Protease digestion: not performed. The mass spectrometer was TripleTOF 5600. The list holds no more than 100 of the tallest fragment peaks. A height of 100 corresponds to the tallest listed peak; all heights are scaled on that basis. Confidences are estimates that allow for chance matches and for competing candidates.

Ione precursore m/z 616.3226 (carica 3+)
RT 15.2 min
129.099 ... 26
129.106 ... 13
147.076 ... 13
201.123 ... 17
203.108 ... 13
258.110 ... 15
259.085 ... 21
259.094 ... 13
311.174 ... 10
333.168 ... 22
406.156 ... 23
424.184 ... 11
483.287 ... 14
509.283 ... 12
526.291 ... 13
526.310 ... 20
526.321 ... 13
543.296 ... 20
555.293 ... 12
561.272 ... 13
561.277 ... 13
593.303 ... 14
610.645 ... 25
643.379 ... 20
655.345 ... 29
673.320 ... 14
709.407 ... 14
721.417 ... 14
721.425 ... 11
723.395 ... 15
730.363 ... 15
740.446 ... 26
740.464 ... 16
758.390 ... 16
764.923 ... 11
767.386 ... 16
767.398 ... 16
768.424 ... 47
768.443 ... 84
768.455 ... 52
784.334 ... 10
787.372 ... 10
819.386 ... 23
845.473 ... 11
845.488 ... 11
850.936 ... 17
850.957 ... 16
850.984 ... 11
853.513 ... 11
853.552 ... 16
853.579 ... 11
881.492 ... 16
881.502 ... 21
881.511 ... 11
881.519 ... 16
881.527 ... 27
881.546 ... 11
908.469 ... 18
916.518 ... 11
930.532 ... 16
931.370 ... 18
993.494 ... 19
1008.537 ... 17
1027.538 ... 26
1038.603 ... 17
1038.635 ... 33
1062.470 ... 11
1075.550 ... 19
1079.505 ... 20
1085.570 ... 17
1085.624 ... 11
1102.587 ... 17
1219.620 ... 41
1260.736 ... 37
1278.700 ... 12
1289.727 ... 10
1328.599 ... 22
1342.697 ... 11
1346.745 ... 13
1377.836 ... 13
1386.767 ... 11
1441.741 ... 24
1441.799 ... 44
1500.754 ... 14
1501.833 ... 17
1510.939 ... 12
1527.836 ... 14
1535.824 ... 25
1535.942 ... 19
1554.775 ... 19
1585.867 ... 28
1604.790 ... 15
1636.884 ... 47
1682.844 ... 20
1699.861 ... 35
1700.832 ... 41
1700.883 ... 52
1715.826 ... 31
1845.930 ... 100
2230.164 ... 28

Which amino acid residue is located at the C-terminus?
Q (glutamine).

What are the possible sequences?
IQRQLEIM[Oxidation]GKEVSGDQ - probable

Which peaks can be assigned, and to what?
y1 at 147.076, y4 at 406.156, b4-NH3 at 509.283, b4 at 526.310, b9++ at 543.296, parent-NH3+++ at 610.645, a6 at 740.446, b13++ at 764.923, b6 at 768.443, y8 at 819.386, b15++ at 850.936, b7 at 881.519, y10-NH3 at 1062.470, y10 at 1079.505, b9 at 1085.570, b11 at 1342.697, b12 at 1441.799, b14 at 1585.867, b15-H2O at 1682.844, b15 at 1700.883, y15-H2O at 1715.826

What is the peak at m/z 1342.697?
m/z: 1342.697 | Ion: b11 | Description: the first 11 residues (IQRQLEIMGKE), charge 1+